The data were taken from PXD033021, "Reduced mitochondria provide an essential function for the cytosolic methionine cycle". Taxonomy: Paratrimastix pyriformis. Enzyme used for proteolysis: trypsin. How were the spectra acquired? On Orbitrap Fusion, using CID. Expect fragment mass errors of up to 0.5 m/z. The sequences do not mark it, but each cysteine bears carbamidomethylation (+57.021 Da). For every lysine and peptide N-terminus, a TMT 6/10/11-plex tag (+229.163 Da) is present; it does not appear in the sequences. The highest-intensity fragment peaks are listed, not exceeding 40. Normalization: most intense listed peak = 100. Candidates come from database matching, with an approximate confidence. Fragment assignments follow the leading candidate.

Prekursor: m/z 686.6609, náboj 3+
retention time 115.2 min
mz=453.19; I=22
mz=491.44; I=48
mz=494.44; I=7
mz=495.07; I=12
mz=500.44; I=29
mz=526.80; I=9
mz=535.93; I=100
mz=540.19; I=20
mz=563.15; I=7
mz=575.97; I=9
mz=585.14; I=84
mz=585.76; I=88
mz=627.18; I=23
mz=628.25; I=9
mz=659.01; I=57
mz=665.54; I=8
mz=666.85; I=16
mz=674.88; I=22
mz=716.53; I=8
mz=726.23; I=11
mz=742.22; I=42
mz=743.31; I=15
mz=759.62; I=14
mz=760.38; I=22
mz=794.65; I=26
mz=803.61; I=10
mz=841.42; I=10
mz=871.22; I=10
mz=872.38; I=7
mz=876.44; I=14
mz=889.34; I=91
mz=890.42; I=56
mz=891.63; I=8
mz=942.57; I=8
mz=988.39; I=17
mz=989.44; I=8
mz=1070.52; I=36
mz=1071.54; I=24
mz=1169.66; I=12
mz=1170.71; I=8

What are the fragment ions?
ion	m/z
y3	453.19
y4	540.19
y5	627.18
y6	742.22
y7	889.34
y8	988.39
y8(2+)	495.07
y12(2+)	666.85
b3	563.15
b4	726.23
b5	841.42
b8	1070.52
b8(2+)	535.93
b9	1169.66
b9(2+)	585.76
b10(2+)	659.01
b11(2+)	716.53
b13(2+)	803.61
y7-H2O	871.22
b8-H2O(2+)	526.80
b15(2+) or b6	942.57
y5 M+1	628.25
y6 M+1	743.31
y7 M+1	890.42
y8 M+1	989.44
b8 M+1	1071.54
b9 M+1	1170.71

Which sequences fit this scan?
GYLYDTGAVFDSSYDR (99%)

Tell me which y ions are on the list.
y3, y4, y5, y6, y7, y8 and y12.

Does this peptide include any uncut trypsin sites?
Zero.

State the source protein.
peptidylprolyl isomerase (PAPYR_3226, A0ABQ8UN35), residues 62 to 77.

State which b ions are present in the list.
b3, b4, b5, b8, b9, b10, b11 and b13.